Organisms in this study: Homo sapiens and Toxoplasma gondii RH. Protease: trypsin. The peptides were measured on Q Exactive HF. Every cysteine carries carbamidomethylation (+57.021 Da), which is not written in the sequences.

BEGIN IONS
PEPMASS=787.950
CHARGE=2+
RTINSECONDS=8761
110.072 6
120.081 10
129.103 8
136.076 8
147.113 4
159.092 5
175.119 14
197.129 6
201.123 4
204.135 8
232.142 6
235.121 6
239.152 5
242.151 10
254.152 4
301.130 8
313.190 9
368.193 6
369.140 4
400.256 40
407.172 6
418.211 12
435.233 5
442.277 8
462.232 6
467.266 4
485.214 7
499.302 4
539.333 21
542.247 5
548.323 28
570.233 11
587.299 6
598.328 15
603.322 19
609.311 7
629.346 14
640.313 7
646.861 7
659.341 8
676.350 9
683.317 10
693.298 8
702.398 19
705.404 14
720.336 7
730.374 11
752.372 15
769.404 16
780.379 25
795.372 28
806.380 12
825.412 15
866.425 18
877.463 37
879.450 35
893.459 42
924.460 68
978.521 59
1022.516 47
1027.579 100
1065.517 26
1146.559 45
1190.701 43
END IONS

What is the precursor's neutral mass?
1573.885 Da; that is (m/z − 1.00728) times 2.

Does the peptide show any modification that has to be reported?
No, none to report.

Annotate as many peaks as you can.
175.12  y1 +R
435.23  y3 +PY
548.32  y4 +L
877.46  y7 +SLE
978.52  y8 +T
1190.70  y10 +VL
1027.58  b9
418.21  y3-NH3
659.34  y5-H2O
239.15  b2-NH3
368.19  b3-NH3
467.27  b4-NH3
136.08  imm. Y

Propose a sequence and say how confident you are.
VREVLTSLELPYR - confident

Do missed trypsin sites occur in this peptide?
1, on the C-terminal side of R2.